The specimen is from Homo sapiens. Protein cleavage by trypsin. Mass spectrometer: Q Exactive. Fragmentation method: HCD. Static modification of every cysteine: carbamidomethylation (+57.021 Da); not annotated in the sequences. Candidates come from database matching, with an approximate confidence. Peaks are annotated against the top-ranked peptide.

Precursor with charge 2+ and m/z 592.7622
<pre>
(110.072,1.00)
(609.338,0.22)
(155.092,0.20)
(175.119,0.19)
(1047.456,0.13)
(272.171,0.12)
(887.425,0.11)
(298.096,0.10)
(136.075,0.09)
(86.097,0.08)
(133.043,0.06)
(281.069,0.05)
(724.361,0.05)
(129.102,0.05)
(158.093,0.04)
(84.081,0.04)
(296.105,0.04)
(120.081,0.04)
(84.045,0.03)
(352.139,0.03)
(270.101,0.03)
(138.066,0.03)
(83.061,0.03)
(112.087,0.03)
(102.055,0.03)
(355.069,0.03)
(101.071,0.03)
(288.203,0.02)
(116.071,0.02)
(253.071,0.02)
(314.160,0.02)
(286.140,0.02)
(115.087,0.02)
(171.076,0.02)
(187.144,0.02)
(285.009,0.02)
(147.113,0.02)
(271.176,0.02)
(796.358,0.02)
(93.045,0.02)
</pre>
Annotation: 86.097 (Imm-L/I), 110.072 (Imm-H), 112.087 (Imm-R-NH3), 133.043 (Imm-C(cam)), 136.075 (Imm-Y), 158.093 (y1-NH3), 175.119 (y1), 270.101 (a2), 271.176 (y2-NH3), 288.203 (y2), 298.096 (b2), 609.338 (y5), 724.361 (y6), 887.425 (y7), 1047.456 (y8)
Plausible peptides:
1. HCYDGYTLR | 99%
Formula: C51H73N15O16S | Calculated mass: 1183.5080 Da | Precursor mass error: +1.5 ppm | Matched intensity: 69% | Backbone bonds with an ion: 6 of 8 | Protein match: Complement factor B (CFB, P00751) | Location: 130-138 | Observed mass: 1183.510 Da | Peptide ends: one end was not made by the enzyme